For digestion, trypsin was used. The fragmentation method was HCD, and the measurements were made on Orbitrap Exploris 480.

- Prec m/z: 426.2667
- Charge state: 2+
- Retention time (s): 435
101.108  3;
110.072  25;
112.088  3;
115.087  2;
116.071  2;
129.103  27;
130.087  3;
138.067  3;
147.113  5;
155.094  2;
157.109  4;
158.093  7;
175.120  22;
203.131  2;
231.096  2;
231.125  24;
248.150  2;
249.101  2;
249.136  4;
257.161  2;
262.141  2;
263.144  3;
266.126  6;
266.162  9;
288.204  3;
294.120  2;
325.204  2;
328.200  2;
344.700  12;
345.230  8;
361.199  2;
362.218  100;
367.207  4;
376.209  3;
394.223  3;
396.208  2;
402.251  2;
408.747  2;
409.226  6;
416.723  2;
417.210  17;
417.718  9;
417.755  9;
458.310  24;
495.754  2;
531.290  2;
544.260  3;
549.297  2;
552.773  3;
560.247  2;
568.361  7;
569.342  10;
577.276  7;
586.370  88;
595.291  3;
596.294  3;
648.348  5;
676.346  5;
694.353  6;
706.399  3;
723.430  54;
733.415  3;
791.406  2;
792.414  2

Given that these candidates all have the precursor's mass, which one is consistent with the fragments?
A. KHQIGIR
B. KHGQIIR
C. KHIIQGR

KHQIGIR, candidate A. The number of matched b and y ions is 9 for A, 6 for B and 5 for C.

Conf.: 0.99
Ions assigned:
175.12	y1
288.20	y2
345.23	y3
458.31	y4
586.37	y5
723.43	y6
362.22	y6^2
266.16	b2
394.22	b3
157.11	y1-18
158.09	y1-17
328.20	y3-17
569.34	y5-17
706.40	y6-17
248.15	b2-18
249.14	b2-17
376.21	b3-18
101.11	a1
417.76	precursor-17^2
266.13	internal HQ
110.07	immonium H
112.09	immonium R-17